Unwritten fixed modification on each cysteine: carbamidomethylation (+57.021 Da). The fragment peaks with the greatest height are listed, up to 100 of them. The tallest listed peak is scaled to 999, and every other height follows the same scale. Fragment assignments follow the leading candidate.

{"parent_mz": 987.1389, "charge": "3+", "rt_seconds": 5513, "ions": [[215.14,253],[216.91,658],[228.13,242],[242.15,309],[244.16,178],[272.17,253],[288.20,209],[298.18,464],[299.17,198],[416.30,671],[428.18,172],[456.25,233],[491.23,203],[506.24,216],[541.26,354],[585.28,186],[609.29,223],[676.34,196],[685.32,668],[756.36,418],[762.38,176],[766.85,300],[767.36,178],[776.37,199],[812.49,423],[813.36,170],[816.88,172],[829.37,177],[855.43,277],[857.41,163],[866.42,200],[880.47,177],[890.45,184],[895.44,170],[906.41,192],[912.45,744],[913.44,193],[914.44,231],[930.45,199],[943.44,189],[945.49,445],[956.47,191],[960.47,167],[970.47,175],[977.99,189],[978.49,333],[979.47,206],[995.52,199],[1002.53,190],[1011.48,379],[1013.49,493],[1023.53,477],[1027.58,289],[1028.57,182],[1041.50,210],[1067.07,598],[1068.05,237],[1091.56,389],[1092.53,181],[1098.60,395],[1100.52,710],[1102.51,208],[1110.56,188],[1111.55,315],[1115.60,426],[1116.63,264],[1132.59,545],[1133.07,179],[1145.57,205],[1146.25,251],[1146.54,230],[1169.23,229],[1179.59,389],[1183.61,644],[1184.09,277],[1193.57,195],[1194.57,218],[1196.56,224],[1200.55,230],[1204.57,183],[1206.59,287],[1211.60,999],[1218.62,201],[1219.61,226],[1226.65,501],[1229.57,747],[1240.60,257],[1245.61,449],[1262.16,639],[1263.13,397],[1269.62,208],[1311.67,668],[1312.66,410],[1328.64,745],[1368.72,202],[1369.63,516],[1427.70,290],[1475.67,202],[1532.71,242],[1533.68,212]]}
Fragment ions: y5 (609.29) | y6 (756.36) | y9 (1013.49) | y10 (1100.52) | y11 (1229.57) | y12 (1328.64) | y13 (1427.70) | b4 (428.18) | b5 (541.26) | b7 (855.43) | b8 (912.45) | b9 (1041.50) | b11^2 (585.28) | b12 (1240.60) | b13 (1369.63) | b13^2 (685.32) | b14 (1532.71) | b14^2 (766.85) | b17^2 (930.45) | b21^2 (1102.51) | b16-NH3^2 (857.41)
Matches:
#1 DPTNIKWGEAGAEYVVESTGVFTTMEK: 98%
PTMs: none | Chemical formula: C131H199N31O45S | Calculated monoisotopic mass: 2958.3957 Da | Explained intensity: 26% | Cleavages seen: 15 of 26 | Measured neutral mass: 2958.395 Da

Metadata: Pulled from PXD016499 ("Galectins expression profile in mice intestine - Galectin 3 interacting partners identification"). The origin of the sample is Mus musculus. The protein sample was treated with trypsin for digestion. MS/MS fragmentation: HCD.